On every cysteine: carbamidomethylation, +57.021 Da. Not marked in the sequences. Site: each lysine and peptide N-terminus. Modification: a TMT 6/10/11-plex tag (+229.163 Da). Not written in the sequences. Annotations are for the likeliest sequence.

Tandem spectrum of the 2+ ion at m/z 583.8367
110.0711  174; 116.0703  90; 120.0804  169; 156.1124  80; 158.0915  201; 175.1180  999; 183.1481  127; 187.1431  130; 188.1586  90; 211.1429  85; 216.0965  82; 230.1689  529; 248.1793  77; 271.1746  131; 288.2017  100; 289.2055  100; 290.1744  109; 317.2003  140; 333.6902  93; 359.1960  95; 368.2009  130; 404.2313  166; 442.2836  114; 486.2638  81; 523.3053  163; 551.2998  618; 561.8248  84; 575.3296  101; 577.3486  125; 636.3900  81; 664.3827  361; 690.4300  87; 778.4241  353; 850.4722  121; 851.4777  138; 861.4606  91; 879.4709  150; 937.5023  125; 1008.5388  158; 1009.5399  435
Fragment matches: F immonium at 120.0804, y1-NH3 at 158.0915, y1 at 175.1180, int NT at 216.0965, cleaved tag at 230.1689, y2-NH3 at 271.1746, y2 at 288.2017, a1 at 289.2055, b1 at 317.2003, b2 at 404.2313, y4-NH3 at 486.2638, a3 at 523.3053, b3 at 551.2998, a4 at 636.3900, b4 at 664.3827, b5 at 778.4241, y7 at 850.4722, a6 at 851.4777, b6-H2O at 861.4606, b6 at 879.4709
Hits:
1. SSFINTLR, 99%
Share of listed intensity explained: 66%; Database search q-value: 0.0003; Observed mass: 1165.659 Da

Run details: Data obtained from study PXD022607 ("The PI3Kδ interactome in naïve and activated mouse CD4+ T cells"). Organism: Mus musculus. Sample conditions: material: CD4+ T cell blasts; extract: streptavidin affinity purification; mixed: p110δ-AviTag vs control pull-down, unstimulated vs TCR-stimulated. Digestion enzyme: trypsin. Spectra from Q Exactive Plus, fragmentation method HCD.